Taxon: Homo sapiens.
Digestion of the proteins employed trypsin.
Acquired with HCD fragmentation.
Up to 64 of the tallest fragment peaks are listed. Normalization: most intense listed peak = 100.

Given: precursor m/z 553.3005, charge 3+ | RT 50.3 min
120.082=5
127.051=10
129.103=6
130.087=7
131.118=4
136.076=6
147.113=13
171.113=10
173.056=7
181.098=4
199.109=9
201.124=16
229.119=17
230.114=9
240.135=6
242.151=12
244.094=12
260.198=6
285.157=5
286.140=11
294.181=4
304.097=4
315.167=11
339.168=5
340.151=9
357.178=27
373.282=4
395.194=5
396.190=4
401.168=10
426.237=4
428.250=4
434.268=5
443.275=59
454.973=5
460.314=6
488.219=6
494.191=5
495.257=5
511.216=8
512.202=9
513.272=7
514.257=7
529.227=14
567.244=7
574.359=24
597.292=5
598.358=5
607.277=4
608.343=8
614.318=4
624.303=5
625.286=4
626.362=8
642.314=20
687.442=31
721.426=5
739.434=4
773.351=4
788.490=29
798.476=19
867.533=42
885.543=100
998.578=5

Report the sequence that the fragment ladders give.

A precursor at m/z 553.3005 with charge 3+ means a neutral mass of 1656.880 Da.

The y-ion series, read from the C-terminus, with a start of 19.018 (water plus a proton):
y1 147.113: +128.095 = K
y2 260.198: +113.085 = L/I
y3 373.282: +113.084 = L/I
y4 460.314: +87.032 = S
y5 574.359: +114.045 = N
y6 687.442: +113.083 = L/I
y7 788.490: +101.048 = T
y8 885.543: +97.053 = P
MH+ - last y ion: 772.34 = a stretch that the mass alone does not identify

The b ions, taken from the N-terminus, build up from a proton (1.007):
b2 173.056: +172.049 = possibly D + G
b3 286.140: +113.084 = L/I
b5 529.227: +243.087 = possibly D + Q, or E + N, or G + W
b6 642.314: +113.087 = L/I
b7 773.351: +131.037 = M

Result: <172.049>L<243.087>LMPTLNSLLK, incomplete where a mass is shown. I and L are not distinguished.

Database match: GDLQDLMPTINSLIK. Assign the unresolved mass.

The gap of 172.049 is GD, calculated 172.048.
The gap of 243.087 is QD, calculated 243.086.
Total: 1656.876 Da calculated, 1656.880 Da from the precursor.

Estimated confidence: 99%
Labelled peaks: 147.11 [y1], 260.20 [y2], 373.28 [y3], 460.31 [y4], 574.36 [y5], 687.44 [y6], 788.49 [y7], 885.54 [y8], 443.28 [y8^2], 173.06 [b2], 286.14 [b3], 529.23 [b5], 642.31 [b6], 773.35 [b7], 129.10 [y1-H2O], 130.09 [y1-NH3], 867.53 [y8-H2O], 434.27 [y8-H2O^2], 998.58 [y9-H2O], 396.19 [b4-H2O], 511.22 [b5-H2O], 512.20 [b5-NH3], 624.30 [b6-H2O], 625.29 [b6-NH3], 614.32 [a6], 171.11 [int PT-CO], 181.10 [int PT-H2O], 199.11 [int PT], 201.12 [int SL], 229.12 [int DL], 242.15 [int LQ], 244.09 [int QD], 315.17 [int INS], 357.18 [int DLQ], 426.24 [int PTIN], 428.25 [int INSL], 488.22 [int QDLM], 513.27 [int PTINS]